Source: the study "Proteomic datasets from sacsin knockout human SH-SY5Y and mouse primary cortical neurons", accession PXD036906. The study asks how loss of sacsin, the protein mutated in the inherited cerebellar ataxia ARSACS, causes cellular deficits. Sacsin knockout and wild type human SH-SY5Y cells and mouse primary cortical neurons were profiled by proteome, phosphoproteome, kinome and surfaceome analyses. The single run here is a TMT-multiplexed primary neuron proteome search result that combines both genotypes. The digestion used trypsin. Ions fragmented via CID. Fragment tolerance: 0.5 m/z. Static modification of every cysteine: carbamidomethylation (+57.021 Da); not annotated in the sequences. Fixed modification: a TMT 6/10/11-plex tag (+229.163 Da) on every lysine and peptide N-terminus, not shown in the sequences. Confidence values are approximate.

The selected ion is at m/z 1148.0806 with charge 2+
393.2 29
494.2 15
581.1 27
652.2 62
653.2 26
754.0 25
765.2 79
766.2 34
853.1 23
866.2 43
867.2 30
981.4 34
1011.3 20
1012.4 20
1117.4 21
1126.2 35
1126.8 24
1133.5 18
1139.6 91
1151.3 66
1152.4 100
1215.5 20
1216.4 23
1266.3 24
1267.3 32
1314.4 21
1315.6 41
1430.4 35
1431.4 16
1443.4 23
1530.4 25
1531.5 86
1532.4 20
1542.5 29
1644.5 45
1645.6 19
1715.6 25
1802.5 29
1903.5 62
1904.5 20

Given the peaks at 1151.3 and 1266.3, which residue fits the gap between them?
The gap comes to 115.0. The residue that fits is aspartate (D), residue mass 115.0.

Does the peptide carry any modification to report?
No modifications to list.

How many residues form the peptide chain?
The peptide has 18 residues.

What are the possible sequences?
YTSALTYDAVQVMTEAFR (99%)

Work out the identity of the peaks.
765.2,b5
1151.3,y10
652.2,b4
866.2,b6
1126.2,b8-H2O
766.2,b5 isotope
981.4,y8
867.2,b6 isotope
393.2,y3 or b1
581.1,b3
653.2,b4 isotope
1530.4,y13
754.0,y6
1266.3,y11
853.1,y7
1314.4,b10
1011.3,b7-H2O
1215.5,b9
1133.5,y10-H2O
494.2,b2

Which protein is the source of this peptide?
Glutamate receptor 2 (Gria2, P23819), residues 295 to 312.

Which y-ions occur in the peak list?
y6, y7, y8, y10, y11 and y13.